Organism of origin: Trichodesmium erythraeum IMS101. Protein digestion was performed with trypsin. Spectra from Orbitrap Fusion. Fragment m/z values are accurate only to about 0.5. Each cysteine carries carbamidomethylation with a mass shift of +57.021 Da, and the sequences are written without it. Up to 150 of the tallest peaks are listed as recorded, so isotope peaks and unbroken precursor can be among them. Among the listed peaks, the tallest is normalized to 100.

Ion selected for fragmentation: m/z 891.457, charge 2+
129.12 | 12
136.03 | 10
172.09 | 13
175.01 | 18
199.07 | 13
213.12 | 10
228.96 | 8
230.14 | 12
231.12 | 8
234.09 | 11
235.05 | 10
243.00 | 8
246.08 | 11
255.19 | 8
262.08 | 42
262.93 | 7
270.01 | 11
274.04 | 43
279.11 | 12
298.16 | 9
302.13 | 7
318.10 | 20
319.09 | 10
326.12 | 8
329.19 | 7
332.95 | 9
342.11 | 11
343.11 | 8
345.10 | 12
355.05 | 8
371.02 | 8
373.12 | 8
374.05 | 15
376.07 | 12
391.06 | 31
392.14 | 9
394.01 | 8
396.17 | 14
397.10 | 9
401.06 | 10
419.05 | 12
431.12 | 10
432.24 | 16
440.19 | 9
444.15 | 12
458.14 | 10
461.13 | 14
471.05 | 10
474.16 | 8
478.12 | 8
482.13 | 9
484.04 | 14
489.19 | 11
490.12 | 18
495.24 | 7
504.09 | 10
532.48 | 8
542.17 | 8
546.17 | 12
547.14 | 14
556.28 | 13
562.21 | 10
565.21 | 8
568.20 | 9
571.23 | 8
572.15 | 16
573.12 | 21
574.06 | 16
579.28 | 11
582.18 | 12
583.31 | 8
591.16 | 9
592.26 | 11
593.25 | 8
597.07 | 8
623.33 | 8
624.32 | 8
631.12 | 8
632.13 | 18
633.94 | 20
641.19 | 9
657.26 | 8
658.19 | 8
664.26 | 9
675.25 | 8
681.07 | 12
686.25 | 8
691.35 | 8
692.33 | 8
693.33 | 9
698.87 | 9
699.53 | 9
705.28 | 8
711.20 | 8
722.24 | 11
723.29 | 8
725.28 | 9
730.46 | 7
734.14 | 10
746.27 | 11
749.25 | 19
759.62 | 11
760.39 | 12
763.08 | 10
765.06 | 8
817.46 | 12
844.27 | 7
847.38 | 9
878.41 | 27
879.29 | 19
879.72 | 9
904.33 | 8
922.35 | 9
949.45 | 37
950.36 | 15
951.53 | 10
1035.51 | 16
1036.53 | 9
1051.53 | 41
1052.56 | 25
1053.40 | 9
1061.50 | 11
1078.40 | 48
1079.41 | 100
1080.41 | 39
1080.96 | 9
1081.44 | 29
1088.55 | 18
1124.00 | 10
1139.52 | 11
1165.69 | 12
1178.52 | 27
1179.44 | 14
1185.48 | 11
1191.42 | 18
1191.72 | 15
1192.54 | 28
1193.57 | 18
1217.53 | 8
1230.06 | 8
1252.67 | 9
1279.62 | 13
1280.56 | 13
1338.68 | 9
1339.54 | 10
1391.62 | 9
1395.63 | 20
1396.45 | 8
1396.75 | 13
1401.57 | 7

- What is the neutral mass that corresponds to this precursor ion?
  That works out to 1780.899 Da: (m/z − 1.00728) × 2.

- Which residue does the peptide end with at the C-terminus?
  Arginine, R.

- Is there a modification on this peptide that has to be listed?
  None to report.

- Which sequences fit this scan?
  {"TGDLGFLEAGELFVTGR": 0.99}

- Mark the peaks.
  175.01 (y1), 432.24 (y4), 579.28 (y5), 692.33 (y6), 878.41 (y8), 949.45 (y9), 1078.40 (y10), 1338.68 (y12), 1395.63 (y13), 274.04 (b3), 444.15 (b5), 591.16 (b6), 904.33 (b9), 562.21 (y5-17), 675.25 (y6-17), 573.12 (b6-18), 686.25 (b7-18), 1185.48 (b12-18), 246.08 (a3), 879.29 (y8 isotope), 950.36 (y9 isotope), 1339.54 (y12 isotope), 1396.45 (y13 isotope)

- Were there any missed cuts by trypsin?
  No missed sites.

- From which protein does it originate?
  AMP-dependent synthetase and ligase (Tery_1972, Q113V1), residues 439 to 455.

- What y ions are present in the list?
  y1, y4, y5, y6, y8, y9, y10, y12 and y13.